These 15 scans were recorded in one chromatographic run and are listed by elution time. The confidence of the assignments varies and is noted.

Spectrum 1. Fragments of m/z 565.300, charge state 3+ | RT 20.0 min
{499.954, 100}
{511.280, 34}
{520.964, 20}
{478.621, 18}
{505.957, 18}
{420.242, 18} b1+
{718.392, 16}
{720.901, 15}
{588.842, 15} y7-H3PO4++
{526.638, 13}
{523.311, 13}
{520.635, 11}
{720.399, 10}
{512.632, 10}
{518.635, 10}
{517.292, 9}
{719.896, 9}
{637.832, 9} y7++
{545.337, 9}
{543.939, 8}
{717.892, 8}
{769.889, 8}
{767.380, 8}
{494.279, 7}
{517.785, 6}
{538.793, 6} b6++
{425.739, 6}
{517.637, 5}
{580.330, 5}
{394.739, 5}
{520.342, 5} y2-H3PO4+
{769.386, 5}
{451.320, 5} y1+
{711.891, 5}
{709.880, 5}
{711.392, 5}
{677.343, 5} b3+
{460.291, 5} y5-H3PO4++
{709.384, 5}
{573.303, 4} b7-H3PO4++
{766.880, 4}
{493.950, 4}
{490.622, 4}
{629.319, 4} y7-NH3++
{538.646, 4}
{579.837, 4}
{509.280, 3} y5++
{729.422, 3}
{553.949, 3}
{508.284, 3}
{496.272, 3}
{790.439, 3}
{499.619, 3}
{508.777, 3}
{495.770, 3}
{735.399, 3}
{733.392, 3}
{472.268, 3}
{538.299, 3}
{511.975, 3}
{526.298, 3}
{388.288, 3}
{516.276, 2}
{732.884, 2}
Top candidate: (tmtpro)-DQERSRS(ph)K(tmtpro)
Probability: 80%
Other candidates: (tmtpro)-DQERS(ph)RSK(tmtpro) (prob. 5%)
These differ only in where the modification sits.
Source protein: Peptidyl-prolyl cis-trans isomerase G (Ppig, A2AR02)
Position in protein: 509-516
Species: Mus musculus
Observed mass: 1692.878 Da

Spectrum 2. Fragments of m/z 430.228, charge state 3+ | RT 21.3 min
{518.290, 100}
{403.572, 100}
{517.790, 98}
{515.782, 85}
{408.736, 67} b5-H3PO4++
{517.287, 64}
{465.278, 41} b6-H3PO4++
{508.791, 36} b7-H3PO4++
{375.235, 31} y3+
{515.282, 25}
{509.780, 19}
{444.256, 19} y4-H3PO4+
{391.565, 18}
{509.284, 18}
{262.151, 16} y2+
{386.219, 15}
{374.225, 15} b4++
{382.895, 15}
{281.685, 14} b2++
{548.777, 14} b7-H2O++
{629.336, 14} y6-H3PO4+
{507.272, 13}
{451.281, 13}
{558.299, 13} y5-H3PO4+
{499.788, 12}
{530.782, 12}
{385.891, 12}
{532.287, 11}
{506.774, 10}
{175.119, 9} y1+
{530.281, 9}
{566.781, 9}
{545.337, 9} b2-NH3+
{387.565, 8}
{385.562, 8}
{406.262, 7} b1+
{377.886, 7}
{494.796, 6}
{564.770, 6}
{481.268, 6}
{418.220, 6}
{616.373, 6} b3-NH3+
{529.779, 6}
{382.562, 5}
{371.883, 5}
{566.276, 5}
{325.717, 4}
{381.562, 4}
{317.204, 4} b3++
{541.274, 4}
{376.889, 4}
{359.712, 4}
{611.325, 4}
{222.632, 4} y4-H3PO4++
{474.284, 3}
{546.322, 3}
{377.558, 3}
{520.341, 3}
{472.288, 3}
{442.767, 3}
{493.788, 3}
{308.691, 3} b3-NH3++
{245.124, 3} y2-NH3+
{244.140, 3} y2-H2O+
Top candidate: (tmtpro)-TRANS(ph)ISR
Probability: 99%
Elemental formula: C43[13C]7H91N16[15N]2O19P
Share of listed intensity explained: 30%
Source protein: Centrosomal protein of 170 kDa (Cep170, Q6A065)
Position in protein: 1191-1198
Species: Mus musculus
Observed mass: 1287.662 Da

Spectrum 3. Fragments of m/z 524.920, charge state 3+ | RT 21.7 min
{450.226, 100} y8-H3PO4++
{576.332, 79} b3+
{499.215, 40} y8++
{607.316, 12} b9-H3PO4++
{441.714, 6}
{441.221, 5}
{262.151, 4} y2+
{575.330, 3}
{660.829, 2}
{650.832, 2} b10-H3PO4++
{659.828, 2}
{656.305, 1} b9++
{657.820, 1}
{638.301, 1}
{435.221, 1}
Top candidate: (tmtpro)-GVDPNSRNS(ph)SR
Probability: 70%
Other candidates: (tmtpro)-GVDPNS(ph)RNSSR (prob. 20%)
These differ only in where the modification sits.
Source protein: Jupiter microtubule associated homolog 1 (Jpt1, P97825)
Position in protein: 9-19
Species: Mus musculus
Observed mass: 1571.738 Da

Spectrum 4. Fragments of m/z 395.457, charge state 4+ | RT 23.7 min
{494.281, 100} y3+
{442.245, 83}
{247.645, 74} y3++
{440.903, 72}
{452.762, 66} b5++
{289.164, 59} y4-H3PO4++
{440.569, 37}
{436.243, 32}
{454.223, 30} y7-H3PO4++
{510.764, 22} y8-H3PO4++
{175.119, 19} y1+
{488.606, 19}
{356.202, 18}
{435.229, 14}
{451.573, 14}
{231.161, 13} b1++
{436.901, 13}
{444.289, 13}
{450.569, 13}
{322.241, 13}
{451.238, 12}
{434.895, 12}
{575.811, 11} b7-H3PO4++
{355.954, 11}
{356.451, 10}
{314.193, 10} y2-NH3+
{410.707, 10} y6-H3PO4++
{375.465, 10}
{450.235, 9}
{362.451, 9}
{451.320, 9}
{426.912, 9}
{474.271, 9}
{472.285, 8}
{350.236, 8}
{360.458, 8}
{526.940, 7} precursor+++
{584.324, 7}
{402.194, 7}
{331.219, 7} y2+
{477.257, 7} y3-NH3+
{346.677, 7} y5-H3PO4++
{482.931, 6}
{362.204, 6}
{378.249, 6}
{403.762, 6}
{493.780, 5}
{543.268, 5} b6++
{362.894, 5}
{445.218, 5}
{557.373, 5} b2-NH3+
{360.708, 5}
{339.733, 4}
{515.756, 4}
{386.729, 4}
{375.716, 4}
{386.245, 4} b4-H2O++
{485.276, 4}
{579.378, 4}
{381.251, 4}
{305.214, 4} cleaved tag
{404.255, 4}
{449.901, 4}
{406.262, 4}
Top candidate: (tmtpro)-RLSQDT(ph)YRR
Probability: 99%
Elemental formula: C57[13C]7H109N20[15N]2O22P
Share of listed intensity explained: 45%
Source protein: Neutrophil cytosol factor 1 (Ncf1, Q09014)
Position in protein: 319-327
Species: Mus musculus
Observed mass: 1577.799 Da

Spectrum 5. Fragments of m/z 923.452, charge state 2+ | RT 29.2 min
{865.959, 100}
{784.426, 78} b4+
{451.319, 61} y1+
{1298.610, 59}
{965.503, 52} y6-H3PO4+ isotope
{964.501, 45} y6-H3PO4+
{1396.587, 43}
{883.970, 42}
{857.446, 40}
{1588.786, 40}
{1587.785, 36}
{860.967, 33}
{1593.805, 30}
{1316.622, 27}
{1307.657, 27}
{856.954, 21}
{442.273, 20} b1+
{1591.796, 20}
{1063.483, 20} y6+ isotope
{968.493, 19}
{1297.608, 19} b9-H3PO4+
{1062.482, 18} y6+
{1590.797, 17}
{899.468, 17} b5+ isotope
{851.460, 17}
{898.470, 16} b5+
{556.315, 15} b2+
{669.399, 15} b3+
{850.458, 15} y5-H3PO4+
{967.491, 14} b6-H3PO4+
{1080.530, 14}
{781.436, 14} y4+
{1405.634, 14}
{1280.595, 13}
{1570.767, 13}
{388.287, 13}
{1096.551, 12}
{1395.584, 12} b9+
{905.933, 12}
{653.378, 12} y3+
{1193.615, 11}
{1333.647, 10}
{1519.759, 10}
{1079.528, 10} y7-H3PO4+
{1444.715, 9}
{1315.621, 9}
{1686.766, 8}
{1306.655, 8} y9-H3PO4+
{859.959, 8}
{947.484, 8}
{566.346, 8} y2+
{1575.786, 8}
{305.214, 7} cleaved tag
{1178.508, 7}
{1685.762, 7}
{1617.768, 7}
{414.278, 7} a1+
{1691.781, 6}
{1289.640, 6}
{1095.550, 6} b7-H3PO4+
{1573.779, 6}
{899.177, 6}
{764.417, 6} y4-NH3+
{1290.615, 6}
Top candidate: (tmtpro)-HNLDNS(ph)QSDK(tmtpro)
Probability: 99%
Elemental formula: C61[13C]14H123N18[15N]4O29P
Share of listed intensity explained: 38%
Source protein: MKIAA3013 protein (Scaf11, Q6ZPE9)
Position in protein: 726-735
Species: Mus musculus
Observed mass: 1844.889 Da

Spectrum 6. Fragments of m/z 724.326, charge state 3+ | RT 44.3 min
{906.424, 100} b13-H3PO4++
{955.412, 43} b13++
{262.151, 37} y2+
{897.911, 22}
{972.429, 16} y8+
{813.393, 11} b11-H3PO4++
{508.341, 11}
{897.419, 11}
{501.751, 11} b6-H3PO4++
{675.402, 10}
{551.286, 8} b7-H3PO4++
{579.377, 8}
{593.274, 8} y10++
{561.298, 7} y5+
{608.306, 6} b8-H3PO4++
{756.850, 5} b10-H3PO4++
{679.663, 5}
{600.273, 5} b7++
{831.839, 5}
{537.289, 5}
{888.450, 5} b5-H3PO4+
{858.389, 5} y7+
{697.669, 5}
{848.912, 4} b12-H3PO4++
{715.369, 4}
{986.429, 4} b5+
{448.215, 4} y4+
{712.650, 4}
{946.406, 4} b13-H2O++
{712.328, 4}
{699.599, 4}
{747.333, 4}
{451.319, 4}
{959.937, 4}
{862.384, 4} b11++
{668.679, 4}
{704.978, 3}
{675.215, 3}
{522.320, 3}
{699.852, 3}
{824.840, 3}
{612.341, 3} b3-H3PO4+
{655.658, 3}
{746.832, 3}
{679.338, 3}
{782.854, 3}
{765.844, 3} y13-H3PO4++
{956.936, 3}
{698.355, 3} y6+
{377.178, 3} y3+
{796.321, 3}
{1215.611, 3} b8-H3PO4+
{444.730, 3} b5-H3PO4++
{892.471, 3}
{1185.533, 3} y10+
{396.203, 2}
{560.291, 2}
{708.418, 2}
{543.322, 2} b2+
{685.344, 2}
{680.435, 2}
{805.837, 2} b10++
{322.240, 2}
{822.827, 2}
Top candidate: (tmtpro)-THS(ph)FENVNC(cam)HLADSR
Probability: 98%
Elemental formula: C81[13C]7H137N26[15N]2O32PS
Share of listed intensity explained: 65%
Source protein: DENN domain-containing protein 4C (Dennd4c, A6H8H2)
Position in protein: 1094-1108
Species: Mus musculus
Observed mass: 2169.956 Da

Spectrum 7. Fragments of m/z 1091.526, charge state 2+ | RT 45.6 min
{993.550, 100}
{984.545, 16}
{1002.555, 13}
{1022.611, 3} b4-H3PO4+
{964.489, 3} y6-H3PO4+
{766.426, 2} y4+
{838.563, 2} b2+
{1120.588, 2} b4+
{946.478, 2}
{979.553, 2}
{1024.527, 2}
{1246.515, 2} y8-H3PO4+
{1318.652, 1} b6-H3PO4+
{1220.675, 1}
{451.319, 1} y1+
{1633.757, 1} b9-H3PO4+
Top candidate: (tmtpro)-TK(tmtpro)S(ph)DES(ph)GEEK(tmtpro)
Probability: 90%
Elemental formula: C67[13C]21H149N15[15N]6O37P2
Share of listed intensity explained: 11%
Source protein: La-related protein 1 (Larp1, Q6ZQ58)
Position in protein: 196-205
Species: Mus musculus
Observed mass: 2181.037 Da

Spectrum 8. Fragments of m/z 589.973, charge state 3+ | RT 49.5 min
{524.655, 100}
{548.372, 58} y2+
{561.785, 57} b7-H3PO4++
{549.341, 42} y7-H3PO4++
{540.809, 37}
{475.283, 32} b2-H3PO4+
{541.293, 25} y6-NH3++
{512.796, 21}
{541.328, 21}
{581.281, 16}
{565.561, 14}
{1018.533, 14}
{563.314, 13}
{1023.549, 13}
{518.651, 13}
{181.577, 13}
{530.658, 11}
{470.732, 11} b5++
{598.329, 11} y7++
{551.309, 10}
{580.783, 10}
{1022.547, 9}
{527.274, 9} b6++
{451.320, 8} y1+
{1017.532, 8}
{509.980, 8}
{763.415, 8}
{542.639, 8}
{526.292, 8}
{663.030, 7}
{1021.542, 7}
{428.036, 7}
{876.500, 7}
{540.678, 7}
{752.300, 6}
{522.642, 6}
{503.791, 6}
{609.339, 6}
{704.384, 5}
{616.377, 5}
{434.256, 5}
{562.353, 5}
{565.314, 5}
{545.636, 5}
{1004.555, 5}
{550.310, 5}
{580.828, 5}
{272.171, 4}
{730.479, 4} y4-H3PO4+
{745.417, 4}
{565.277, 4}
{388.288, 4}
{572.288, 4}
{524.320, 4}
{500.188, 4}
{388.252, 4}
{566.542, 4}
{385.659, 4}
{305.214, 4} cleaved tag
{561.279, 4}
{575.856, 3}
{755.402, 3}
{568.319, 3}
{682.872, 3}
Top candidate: (tmtpro)-TS(ph)PNRLS(ph)PK(tmtpro)
Probability: 90%
Other candidates: (tmtpro)-T(ph)SPNRLS(ph)PK(tmtpro) (prob. 5%)
These differ only in where the modification sits.
Elemental formula: C58[13C]14H126N16[15N]4O26P2
Share of listed intensity explained: 34%
Source protein: Zinc phosphodiesterase ELAC protein 2 (Elac2, Q80Y81)
Position in protein: 194-202
Species: Mus musculus
Observed mass: 1766.897 Da

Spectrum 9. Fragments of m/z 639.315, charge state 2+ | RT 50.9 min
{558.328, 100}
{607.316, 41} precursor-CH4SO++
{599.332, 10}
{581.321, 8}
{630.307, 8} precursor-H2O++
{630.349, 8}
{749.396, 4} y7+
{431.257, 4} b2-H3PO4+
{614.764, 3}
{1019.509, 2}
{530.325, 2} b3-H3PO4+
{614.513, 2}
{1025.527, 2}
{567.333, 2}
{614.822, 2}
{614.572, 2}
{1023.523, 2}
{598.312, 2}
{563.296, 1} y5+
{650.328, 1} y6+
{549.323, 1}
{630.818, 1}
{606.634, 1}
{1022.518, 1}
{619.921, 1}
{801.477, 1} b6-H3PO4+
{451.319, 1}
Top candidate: (tmtpro)-GS(ph)VSALM(ox)GR
Probability: 90%
Elemental formula: C43[13C]7H90N13[15N]2O19PS
Share of listed intensity explained: 29%
Source protein: Cullin-4A (Cul4a, Q3TCH7)
Position in protein: 9-17
Species: Mus musculus
Observed mass: 1276.615 Da

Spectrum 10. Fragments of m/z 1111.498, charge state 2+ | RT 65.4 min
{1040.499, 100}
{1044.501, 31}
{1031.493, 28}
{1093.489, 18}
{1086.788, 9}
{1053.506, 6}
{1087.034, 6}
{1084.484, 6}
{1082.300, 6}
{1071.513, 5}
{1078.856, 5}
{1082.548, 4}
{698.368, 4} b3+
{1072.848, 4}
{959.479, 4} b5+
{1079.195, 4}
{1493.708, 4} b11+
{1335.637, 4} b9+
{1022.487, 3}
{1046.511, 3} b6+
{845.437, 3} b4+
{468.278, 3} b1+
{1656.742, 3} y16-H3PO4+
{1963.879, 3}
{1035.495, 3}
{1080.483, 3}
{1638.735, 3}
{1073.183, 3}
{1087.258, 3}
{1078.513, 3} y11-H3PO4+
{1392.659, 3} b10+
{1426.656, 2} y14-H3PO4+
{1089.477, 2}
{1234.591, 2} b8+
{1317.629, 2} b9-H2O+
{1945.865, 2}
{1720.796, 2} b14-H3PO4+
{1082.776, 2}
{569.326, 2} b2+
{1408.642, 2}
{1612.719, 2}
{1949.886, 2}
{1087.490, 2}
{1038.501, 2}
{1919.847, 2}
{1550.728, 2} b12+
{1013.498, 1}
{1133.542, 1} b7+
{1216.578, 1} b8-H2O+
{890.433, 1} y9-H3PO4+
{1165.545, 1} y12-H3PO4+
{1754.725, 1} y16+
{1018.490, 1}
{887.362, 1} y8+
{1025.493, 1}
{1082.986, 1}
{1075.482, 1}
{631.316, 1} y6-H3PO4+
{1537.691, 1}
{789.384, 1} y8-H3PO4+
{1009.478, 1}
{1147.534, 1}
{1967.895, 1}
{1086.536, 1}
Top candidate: (tmtpro)-YTEFNSSTTGTGTS(ph)QTR
Probability: 70%
Other candidates: (tmtpro)-YTEFNSSTTGTGT(ph)SQTR (prob. 20%); (tmtpro)-YTEFNSSTTGTGTSQT(ph)R (prob. 10%)
These differ only in where the modification sits.
Source protein: Adhesion G protein-coupled receptor E5 (Adgre5, Q9Z0M6)
Position in protein: 793-809
Species: Mus musculus
Observed mass: 2220.981 Da

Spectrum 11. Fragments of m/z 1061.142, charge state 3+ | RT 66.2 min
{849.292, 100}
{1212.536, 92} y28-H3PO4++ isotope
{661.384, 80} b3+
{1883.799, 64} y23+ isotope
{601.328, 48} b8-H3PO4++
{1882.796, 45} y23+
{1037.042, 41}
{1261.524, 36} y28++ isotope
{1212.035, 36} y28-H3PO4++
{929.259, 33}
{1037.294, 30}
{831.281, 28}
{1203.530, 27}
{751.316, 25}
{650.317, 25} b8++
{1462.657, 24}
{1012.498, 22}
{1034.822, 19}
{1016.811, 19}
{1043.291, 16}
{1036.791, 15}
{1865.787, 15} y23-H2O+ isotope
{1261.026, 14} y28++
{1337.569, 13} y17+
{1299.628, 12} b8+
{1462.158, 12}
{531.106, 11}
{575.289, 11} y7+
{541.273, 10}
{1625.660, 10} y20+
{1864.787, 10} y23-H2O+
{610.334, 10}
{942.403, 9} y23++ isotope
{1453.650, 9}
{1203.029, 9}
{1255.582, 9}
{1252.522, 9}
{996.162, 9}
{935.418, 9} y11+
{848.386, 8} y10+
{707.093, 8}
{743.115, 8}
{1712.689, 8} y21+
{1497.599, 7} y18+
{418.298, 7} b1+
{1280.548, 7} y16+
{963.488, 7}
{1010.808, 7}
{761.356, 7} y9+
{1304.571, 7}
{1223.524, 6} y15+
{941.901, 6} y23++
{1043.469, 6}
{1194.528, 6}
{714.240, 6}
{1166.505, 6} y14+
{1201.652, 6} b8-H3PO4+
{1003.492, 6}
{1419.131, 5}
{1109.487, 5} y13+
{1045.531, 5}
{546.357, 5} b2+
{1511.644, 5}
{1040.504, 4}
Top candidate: (tmtpro)-LQDSRS(ph)LDGLSGAC(cam)GGGGSSSSGETGAGGGR
Probability: 80%
Other candidates: (tmtpro)-LQDS(ph)RSLDGLSGAC(cam)GGGGSSSSGETGAGGGR (prob. 20%)
These differ only in where the modification sits.
Source protein: BLOC-1-related complex subunit 6 (Borcs6, Q9D6W8)
Position in protein: 168-198
Species: Mus musculus
Observed mass: 3180.404 Da

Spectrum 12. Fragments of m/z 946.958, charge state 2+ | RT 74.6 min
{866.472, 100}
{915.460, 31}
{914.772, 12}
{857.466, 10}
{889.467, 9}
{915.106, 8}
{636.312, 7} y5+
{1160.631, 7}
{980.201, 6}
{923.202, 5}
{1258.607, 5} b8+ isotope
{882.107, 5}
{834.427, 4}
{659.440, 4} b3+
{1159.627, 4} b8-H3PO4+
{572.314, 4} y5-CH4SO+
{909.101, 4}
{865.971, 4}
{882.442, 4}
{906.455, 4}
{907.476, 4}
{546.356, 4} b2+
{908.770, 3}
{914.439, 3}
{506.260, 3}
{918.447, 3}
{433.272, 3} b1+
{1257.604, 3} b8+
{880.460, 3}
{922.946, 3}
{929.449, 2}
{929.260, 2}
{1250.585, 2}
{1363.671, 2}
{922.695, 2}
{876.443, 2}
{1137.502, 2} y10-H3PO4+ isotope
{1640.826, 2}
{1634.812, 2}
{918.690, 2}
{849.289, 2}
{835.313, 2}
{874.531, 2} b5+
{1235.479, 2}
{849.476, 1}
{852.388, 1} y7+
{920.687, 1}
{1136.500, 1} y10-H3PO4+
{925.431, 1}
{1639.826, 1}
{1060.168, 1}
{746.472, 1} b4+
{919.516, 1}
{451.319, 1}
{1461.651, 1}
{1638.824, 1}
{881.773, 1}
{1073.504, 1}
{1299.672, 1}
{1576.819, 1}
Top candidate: (tmtpro)-QILSQS(ph)TDSLNM(ox)R
Probability: 90%
Elemental formula: C68[13C]7H131N20[15N]2O30PS
Share of listed intensity explained: 13%
Source protein: Rho guanine nucleotide exchange factor 2 (Arhgef2, Q60875)
Position in protein: 169-181
Species: Mus musculus
Observed mass: 1891.901 Da

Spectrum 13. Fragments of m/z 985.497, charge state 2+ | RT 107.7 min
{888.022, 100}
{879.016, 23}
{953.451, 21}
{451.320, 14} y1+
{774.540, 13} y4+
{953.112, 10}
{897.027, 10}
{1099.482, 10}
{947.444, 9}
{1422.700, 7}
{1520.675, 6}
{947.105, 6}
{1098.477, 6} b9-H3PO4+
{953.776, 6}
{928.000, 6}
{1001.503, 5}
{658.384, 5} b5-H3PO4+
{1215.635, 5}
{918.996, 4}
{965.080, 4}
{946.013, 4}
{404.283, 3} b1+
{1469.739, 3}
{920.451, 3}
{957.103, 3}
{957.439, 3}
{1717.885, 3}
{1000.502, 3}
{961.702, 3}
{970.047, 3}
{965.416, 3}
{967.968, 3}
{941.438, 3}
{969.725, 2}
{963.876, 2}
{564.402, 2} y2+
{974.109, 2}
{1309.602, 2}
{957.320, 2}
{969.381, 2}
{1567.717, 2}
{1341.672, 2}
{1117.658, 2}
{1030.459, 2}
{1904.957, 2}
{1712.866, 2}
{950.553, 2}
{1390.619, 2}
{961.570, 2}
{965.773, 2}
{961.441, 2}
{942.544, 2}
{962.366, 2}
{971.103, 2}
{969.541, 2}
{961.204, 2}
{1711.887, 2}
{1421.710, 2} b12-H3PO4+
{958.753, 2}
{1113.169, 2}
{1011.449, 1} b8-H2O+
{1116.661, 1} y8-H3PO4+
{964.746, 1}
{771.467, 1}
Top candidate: (tmtpro)-VAGGS(ph)GSES(ph)PLLK(tmtpro)
Probability: 65%
Other candidates: (tmtpro)-VAGGS(ph)GS(ph)ESPLLK(tmtpro) (prob. 25%)
These differ only in where the modification sits.
Source protein: Phosphatidylserine synthase 2 (Ptdss2, Q9Z1X2)
Position in protein: 8-20
Species: Mus musculus
Observed mass: 1968.979 Da

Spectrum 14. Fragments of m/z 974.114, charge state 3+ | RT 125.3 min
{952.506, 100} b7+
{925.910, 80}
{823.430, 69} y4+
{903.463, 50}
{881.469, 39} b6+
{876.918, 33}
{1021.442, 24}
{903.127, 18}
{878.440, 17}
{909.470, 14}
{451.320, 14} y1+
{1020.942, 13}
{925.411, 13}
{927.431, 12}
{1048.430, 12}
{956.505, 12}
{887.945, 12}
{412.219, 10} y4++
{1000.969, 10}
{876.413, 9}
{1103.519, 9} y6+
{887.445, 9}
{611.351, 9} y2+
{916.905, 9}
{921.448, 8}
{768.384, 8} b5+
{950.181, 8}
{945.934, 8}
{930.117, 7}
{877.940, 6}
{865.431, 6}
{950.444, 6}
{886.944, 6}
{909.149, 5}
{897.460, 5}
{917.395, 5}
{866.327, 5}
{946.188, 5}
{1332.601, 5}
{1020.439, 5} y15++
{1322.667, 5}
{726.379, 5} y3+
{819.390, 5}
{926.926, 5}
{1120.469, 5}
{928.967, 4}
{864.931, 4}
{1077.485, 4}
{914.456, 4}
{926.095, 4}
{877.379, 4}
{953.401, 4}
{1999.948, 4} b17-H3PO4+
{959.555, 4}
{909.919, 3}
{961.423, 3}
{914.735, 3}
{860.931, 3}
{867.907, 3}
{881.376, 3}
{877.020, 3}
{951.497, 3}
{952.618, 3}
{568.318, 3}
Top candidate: (tmtpro)-GGDYALAPGS(ph)QTSDLS(ph)LPDC(cam)K(tmtpro)
Probability: 40%
Other candidates: (tmtpro)-GGDYALAPGSQTS(ph)DLS(ph)LPDC(cam)K(tmtpro) (prob. 35%); (tmtpro)-GGDYALAPGSQT(ph)SDLS(ph)LPDC(cam)K(tmtpro) (prob. 10%)
These differ only in where the modification sits.
Observed mass: 2919.320 Da

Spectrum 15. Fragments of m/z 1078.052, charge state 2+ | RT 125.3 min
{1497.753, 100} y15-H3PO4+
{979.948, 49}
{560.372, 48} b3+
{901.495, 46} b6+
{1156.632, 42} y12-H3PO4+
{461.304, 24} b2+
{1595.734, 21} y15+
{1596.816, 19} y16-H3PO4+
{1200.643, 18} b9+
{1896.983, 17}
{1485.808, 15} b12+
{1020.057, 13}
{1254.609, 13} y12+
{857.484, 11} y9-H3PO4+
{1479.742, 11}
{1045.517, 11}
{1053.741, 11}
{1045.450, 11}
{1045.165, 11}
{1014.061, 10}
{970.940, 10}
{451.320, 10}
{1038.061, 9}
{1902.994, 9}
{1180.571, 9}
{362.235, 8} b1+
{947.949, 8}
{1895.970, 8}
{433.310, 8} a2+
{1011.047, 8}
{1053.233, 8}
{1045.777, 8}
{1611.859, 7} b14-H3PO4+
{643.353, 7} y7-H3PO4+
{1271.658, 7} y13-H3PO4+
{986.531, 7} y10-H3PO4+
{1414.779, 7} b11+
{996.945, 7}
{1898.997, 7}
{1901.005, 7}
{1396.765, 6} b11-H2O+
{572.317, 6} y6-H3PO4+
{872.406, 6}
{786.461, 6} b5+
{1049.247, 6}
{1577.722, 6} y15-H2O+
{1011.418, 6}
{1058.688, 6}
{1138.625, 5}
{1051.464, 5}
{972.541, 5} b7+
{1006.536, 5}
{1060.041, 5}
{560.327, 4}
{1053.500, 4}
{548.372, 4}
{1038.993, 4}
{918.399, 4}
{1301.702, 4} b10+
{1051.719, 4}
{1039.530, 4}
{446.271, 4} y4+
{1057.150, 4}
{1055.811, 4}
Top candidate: (tmtpro)-GVVPEDAVETLAGS(ph)LGTR
Probability: 95%
Elemental formula: C83[13C]7H153N22[15N]2O34P
Share of listed intensity explained: 58%
Source protein: Calpastatin (Cast, P51125)
Position in protein: 505-522
Species: Mus musculus
Observed mass: 2154.089 Da

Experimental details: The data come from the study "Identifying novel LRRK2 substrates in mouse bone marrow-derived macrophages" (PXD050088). In terms of species, the sample is from Mus musculus. The study asks how the Parkinson's disease-linked LRRK2 G2019S variant, and a kinase-dead D1994A mutant, change LRRK2 substrate phosphorylation in mouse bone marrow-derived macrophages after lysosomal damage. Wild-type and mutant macrophages, untreated or treated with LLOMe, were compared by TMTpro 16-plex proteomics and phosphoproteomics with four replicates per condition. Conditions of this sample: material: bone marrow-derived macrophages. The digestion used trypsin. Run on Orbitrap Eclipse, fragmented with CID.